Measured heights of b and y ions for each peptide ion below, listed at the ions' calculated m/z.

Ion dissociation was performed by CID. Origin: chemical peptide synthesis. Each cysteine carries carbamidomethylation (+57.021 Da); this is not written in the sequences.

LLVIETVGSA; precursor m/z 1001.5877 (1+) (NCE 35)
326.244[4] b3,434.225[6] y5,439.328[8] b4,563.267[8] y6
568.370[19] b5,669.418[32] b6,676.351[9] y7,768.487[100] b7
775.420[4] y8,825.508[45] b8,888.504[25] y9,912.540[58] b9

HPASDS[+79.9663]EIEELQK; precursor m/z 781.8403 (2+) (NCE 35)
235.119[50] b2,275.171[7] y2,306.156[3] b3,338.110[1] b6 2+
380.216[1] y6 2+,388.255[12] y3,393.188[4] b4,402.632[5] b7 2+
444.737[3] y7 2+,459.174[8] b8 2+,508.215[8] b5,517.298[21] y4
523.695[3] b9 2+,528.236[1] y8 2+,585.750[5] y9 2+,588.216[3] b10 2+
644.758[6] b11 2+,646.341[15] y5,664.784[20] y11 2+,675.213[2] b6
708.788[6] b12 2+,713.311[87] y12 2+,759.425[18] y6,888.467[10] y7
917.340[1] b8,1046.383[6] b9,1055.466[21] y8,1170.493[2] y9
1175.425[7] b10,1257.525[16] y10,1288.509[7] b11,1328.562[100] y11
1416.568[8] b12

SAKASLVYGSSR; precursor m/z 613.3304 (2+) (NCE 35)
262.151[2] y2,287.171[7] b3,349.183[5] y3,358.208[30] b4
406.204[26] y4,445.241[10] b5,534.296[95] y10 2+,558.325[24] b6
569.268[67] y5,657.393[24] b7,668.336[59] y6,781.420[34] y7
820.456[15] b8,868.452[100] y8,877.478[4] b9,939.489[93] y9
964.510[2] b10,1051.542[2] b11,1067.584[4] y10

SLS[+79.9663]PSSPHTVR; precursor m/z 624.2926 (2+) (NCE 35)
201.123[18] b2,274.187[6] y2,305.177[3] y5 2+,348.693[5] y6 2+
368.122[23] b3,375.235[14] y3,392.209[6] y7 2+,437.179[1] b8 2+
440.735[100] y8 2+,487.703[4] b9 2+,512.294[8] y4,524.235[62] y9 2+
537.237[6] b10 2+,552.207[7] b5,580.777[6] y10 2+,609.347[68] y5
639.239[2] b6,696.379[27] y6,783.411[5] y7,873.350[6] b8
880.464[99] y8,974.398[4] b9,1047.462[4] y9,1073.466[11] b10

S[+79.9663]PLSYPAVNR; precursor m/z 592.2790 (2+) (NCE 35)
175.119[2] y1,265.058[3] b2,278.664[1] y5 2+,289.162[13] y2
360.195[8] y6 2+,378.142[34] b3,388.230[6] y3,403.711[1] y7 2+
459.267[4] y4,460.253[13] y8 2+,465.174[32] b4,508.780[5] y9 2+
556.320[100] y5,628.238[8] b5,719.383[66] y6,725.291[2] b6
796.328[6] b7,806.416[78] y7,895.396[1] b8,919.500[4] y8
1009.439[2] b9